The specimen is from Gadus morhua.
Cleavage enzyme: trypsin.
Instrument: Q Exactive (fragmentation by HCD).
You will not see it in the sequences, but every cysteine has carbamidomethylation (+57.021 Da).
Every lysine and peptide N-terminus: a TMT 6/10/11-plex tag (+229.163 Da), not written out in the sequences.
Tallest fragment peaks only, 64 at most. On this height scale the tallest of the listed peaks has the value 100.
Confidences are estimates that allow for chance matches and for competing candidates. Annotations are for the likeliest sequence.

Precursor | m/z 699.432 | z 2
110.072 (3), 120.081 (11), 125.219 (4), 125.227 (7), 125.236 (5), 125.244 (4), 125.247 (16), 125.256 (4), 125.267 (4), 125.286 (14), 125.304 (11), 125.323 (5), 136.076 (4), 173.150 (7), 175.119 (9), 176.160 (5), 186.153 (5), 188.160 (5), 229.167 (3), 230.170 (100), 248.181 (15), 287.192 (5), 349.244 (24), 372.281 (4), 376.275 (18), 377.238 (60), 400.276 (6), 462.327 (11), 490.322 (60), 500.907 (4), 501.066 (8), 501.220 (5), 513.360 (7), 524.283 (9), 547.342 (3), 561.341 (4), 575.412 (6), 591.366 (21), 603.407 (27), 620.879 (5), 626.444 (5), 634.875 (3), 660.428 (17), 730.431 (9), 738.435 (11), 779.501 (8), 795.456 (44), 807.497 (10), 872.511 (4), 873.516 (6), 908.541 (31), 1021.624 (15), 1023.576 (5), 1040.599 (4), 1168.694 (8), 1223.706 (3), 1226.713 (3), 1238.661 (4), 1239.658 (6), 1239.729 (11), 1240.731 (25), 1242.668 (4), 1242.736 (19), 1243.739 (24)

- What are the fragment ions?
  - y1 +K, 376.275
- y3 +TN, 591.366
- y4 +F, 738.435
- y5 +G, 795.456
- y7 +LL, 1021.624
- b1 +F, 377.238
- b2 +L, 490.322
- b3 +L, 603.407
- b4 +G, 660.428
- b5 +F, 807.497
- b6 +T, 908.541
- a1, 349.244
- a2, 462.327
- a3, 575.412
- a5, 779.501
- Imm-F, 120.081
- whole tag, 230.170

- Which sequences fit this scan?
  * FLLGFTNK: secure
Likely co-fragmented peptide: GLLLMDTTFR [z=2] - y1 175.119, b2 400.276, b3 513.360, y4 524.283, b4 626.444, b6 872.511